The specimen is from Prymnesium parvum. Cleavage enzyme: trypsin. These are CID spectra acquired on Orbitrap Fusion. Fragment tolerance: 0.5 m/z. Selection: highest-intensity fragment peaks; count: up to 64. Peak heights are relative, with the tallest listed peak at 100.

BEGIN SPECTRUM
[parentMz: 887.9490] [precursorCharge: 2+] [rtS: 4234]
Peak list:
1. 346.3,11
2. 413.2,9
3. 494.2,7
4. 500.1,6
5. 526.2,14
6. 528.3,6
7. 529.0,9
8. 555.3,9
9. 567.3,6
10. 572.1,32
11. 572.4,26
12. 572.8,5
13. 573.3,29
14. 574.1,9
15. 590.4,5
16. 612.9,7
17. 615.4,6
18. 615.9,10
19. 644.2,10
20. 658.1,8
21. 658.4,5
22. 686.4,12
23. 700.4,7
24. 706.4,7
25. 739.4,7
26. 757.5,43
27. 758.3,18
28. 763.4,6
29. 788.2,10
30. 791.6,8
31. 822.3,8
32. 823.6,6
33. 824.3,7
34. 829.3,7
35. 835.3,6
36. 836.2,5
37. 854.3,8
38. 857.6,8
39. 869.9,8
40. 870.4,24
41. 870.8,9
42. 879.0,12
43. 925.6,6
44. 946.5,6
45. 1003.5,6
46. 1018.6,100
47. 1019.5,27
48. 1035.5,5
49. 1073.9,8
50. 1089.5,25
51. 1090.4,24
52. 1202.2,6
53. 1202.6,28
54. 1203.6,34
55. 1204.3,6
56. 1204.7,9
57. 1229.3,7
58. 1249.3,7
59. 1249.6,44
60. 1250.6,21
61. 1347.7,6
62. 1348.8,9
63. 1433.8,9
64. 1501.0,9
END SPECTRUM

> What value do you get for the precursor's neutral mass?
A neutral mass of 1773.883 Da follows from (m/z − 1.00728) × 2.

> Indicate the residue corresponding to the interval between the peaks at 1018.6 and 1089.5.
It works out to 70.9, which fits alanine (A) (residue mass 71.0).

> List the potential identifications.
LALEVC[Carbamidomethyl]APASSASTAAAGK
Certainty: firm, 99%

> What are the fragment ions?
y12 at 1018.6, y14 at 1249.6, b7 at 757.5, y12+i at 1019.5, y13 at 1089.5, y14+i at 1250.6, b7+i at 758.3, b6 at 686.4, parent-18^2 at 879.0, y4 at 346.3, y15 at 1348.8, b9 at 925.6, y9 at 763.4

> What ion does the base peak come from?
The identity of the m/z 1018.6 peak is y12: the last 12 residues (PASSASTAAAGK), charge 1+.

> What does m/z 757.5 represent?
You are looking at b7 at m/z 757.5, which corresponds to the first 7 residues (LALEVCA), charge 1+.

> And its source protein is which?
Telomeric repeat-binding factor 2-interacting protein 1 (AB1Y20_004178, A0AB34J9H6), residues 193 to 211.

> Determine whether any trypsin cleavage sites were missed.
None.